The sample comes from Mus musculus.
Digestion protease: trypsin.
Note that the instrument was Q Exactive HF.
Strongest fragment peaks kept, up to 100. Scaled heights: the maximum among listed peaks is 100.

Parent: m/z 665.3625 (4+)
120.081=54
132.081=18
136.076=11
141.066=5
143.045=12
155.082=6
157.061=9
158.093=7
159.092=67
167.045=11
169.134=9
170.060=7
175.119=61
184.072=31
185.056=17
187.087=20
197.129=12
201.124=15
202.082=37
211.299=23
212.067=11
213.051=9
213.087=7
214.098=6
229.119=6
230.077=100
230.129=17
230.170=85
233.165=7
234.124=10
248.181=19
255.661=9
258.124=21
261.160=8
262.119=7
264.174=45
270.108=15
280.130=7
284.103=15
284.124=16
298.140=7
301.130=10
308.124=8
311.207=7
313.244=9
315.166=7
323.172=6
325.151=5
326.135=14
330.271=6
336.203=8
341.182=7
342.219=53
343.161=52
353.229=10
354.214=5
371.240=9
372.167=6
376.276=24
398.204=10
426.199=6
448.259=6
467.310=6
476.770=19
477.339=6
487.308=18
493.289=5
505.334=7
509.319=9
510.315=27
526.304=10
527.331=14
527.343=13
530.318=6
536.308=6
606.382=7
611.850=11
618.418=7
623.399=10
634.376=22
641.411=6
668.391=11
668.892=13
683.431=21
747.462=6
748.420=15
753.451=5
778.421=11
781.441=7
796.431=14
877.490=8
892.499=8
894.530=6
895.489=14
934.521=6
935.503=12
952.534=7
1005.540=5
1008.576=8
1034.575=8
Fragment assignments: y1+ (175.119), y4+ (527.343), y4++ (264.174), y6+ (683.431), y6++ (342.219), y8++ (448.259), y9+ (952.534), y9++ (476.770), y10++ (526.304), b2+ (230.077), b3+ (343.161), y1-NH3+ (158.093), y4-NH3+ (510.315), y4-NH3++ (255.661), y9-H2O+ (934.521), y9-NH3+ (935.503), y10-NH3+ (1034.575), b2-H2O+ (212.067), b2-NH3+ (213.051), b3-H2O+ (325.151), b3-NH3+ (326.135), a2+ (202.082), a3+ (315.166), int. GP (155.082), int. VP-CO (169.134), int. VP (197.129), int. DI-CO (201.124), int. PD (213.087), int. DI (229.119), int. AW-CO (230.129), int. FL-CO (233.165), int. NF-CO (234.124), int. AW (258.124), int. FL (261.160), int. NF (262.119), int. GPD (270.108), int. WN (301.130), int. PVR (353.229), int. AWN (372.167), int. K[TMT6plex]F-CO (477.339), int. EK[TMT6plex] (487.308), int. K[TMT6plex]F (505.334), int. K[TMT6plex]FL (618.418), int. FEK[TMT6plex] (634.376), int. EK[TMT6plex]FL (747.462), int. NFEK[TMT6plex] (748.420), int. FEK[TMT6plex]F (781.441), imm F (120.081), imm W (159.092), tag ion (230.170)
ID: NDIAWNFEK[TMT6plex]FLVGPDGVPVRR
Conf.: 0.90
Molecular formula: C120[13C]4H189N32[15N]O32
Intensity explained: 66%
Backbone bonds with an ion: 8 of 20
Source protein: Glutathione peroxidase 1 (Gpx1, P11352)
Location: 156-176
Neutral mass: 2657.421 Da